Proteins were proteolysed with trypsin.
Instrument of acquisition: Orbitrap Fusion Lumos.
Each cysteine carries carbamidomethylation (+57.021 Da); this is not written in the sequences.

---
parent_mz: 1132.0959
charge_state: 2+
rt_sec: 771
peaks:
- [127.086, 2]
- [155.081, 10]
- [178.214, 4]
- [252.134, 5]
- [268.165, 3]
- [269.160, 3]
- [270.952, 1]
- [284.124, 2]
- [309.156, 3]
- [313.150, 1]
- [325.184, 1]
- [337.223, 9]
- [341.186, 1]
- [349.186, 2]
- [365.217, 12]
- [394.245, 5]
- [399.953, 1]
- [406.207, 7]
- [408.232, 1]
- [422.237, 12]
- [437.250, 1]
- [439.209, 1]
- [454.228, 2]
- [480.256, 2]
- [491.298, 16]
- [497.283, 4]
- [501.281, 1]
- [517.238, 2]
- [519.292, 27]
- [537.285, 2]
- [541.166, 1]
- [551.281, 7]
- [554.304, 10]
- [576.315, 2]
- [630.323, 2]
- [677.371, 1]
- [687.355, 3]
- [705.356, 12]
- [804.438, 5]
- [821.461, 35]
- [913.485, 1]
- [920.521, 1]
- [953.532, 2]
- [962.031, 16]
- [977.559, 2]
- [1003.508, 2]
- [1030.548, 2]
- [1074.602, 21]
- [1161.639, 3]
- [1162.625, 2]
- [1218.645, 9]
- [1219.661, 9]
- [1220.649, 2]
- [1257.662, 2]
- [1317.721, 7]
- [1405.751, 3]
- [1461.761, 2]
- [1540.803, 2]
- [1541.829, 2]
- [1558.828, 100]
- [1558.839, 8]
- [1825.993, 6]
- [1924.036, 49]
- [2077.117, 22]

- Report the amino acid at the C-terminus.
  R = arginine.

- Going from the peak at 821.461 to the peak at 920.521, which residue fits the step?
  The interval measures 99.060 and matches valine (V), residue mass 99.068.

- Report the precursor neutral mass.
  2262.177 Da, calculated as (m/z − 1.00728) × 2.

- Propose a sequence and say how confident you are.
  GEPGPPGLPGSVGSPGVPGIGPPGAR (almost certain)

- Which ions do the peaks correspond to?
  497.283 y5 | 554.304 y6 | 821.461 y9 | 920.521 y10 | 977.559 y11 | 1074.602 y12 | 1161.639 y13 | 1218.645 y14 | 1317.721 y15 | 1461.761 y17 | 1558.828 y18 | 1825.993 y21 | 913.485 y21^2 | 962.031 y22^2 | 2077.117 y24 | 284.124 b3 | 705.356 b8 | 480.256 y5-NH3 | 537.285 y6-NH3 | 804.438 y9-NH3 | 1540.803 y18-H2O | 1030.548 y24-NH3^2 | 517.238 b6-H2O | 687.355 b8-H2O | 127.086 int. PG-CO | 155.081 int. PG | 252.134 int. PGP | 268.165 int. PGL | 309.156 int. GPPG | 325.184 int. GLPG | 349.186 int. PGPP | 365.217 int. PPGL | 406.207 int. PGPPG | 422.237 int. PGLPG | 519.292 int. PGPPGL

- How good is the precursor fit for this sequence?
  The theoretical m/z is 1132.0951, which gives an error of +0.7 ppm.

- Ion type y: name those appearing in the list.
  y5, y6, y9, y10, y11, y12, y13, y14, y15, y17, y18, y21, y22 and y24.

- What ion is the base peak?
  That peak, m/z 1558.828, is y18: the last 18 residues (PGSVGSPGVPGIGPPGAR), charge 1+.

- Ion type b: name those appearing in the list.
  b3 and b8.